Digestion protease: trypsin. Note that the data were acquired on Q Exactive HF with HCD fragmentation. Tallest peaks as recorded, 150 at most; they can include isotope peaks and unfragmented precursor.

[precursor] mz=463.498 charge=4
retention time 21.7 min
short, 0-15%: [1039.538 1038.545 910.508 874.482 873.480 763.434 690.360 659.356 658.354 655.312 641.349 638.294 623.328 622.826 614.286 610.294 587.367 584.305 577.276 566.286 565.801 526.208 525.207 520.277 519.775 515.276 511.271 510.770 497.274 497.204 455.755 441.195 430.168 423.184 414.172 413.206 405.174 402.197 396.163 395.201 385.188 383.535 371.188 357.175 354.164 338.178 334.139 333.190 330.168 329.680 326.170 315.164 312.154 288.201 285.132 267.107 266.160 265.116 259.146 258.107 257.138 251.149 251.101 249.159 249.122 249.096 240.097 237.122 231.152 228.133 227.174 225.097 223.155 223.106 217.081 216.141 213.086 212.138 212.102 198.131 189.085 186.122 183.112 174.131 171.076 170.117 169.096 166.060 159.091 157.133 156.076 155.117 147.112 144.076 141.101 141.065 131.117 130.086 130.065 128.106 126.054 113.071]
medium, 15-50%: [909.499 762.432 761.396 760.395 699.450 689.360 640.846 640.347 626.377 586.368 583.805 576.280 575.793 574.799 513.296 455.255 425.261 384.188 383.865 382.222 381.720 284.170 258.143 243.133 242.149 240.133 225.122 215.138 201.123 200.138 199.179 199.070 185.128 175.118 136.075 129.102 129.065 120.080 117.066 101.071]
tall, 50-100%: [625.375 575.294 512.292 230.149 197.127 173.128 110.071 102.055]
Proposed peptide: ELESLLQEFHISHIR
How sure: 99%
Modified residues: none
Intensity explained: 42%
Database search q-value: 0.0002
Neutral mass: 1849.963 Da
Fragment assignments: 101.071 -> immonium Q, 102.055 -> a1, 110.071 -> immonium H, 120.080 -> immonium F, 175.118 -> y1, 215.138 -> a2, 216.141 -> a2 iso1, 225.122 -> b2-H2O, 243.133 -> b2, 288.201 -> y2, 338.178 -> int HIS, 354.164 -> b3-H2O, 371.188 -> int LQE, 381.720 -> y6++, 382.222 -> y6++ iso1, 396.163 -> int EFH-H2O, 405.174 -> int QEF, 414.172 -> int EFH, 425.261 -> y3, 441.195 -> b4-H2O, 455.255 -> y7++, 455.755 -> y7++ iso1, 510.770 -> y8-H2O++, 511.271 -> y8-H2O++ iso1, 512.292 -> y4, 513.296 -> y4 iso1, 519.775 -> y8++, 520.277 -> y8++ iso1, 574.799 -> y9-H2O++, 575.294 -> y9-NH3++, 575.793 -> y9-NH3++ iso1, 583.805 -> y9++, 584.305 -> y9++ iso1, 625.375 -> y5, 626.377 -> y5 iso1, 640.347 -> y10++, 640.846 -> y10++ iso1, 641.349 -> y10++ iso2, 762.432 -> y6, 763.434 -> y6 iso1, 909.499 -> y7, 910.508 -> y7 iso1, 1038.545 -> y8